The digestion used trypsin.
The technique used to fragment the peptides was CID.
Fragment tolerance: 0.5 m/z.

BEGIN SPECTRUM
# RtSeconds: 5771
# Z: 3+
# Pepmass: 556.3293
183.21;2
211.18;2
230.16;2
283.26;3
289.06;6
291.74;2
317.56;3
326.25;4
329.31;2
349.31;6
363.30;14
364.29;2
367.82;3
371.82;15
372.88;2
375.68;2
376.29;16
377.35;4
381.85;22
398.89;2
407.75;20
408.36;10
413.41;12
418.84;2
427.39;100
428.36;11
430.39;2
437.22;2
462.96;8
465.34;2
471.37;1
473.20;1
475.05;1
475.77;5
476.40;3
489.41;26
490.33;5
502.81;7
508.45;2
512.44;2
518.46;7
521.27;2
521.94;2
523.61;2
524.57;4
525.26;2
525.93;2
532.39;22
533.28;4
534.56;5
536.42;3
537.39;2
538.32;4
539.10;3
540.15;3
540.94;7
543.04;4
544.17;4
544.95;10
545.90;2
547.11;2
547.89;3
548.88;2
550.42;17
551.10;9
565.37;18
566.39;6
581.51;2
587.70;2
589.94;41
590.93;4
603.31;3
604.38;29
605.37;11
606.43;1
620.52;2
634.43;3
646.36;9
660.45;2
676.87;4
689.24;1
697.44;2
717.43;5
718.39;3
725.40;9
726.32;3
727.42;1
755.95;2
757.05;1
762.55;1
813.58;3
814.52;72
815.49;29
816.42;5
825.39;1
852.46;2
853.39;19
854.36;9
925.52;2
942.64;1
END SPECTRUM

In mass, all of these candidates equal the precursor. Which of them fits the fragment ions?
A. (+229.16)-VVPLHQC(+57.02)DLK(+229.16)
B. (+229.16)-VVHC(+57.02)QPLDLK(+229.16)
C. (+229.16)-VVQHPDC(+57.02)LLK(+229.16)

Chosen: B ((+229.16)-VVHC(+57.02)QPLDLK(+229.16)).

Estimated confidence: confident, 99%
Peak labels: 376.29 y1 | 489.41 y2 | 604.38 y3 | 717.43 y4 | 814.52 y5 | 407.75 y5++ | 329.31 b1 | 565.37 b3 | 725.40 b4 | 363.30 b4++ | 853.39 b5 | 427.39 b5++ | 475.77 b6++ | 532.39 b7++ | 589.94 b8++ | 646.36 b9++ | 550.42 precursor-H2O+++ | 377.35 y1 13C | 490.33 y2 13C | 566.39 b3 13C | 605.37 y3 13C | 718.39 y4 13C | 726.32 b4 13C | 815.49 y5 13C | 854.36 b5 13C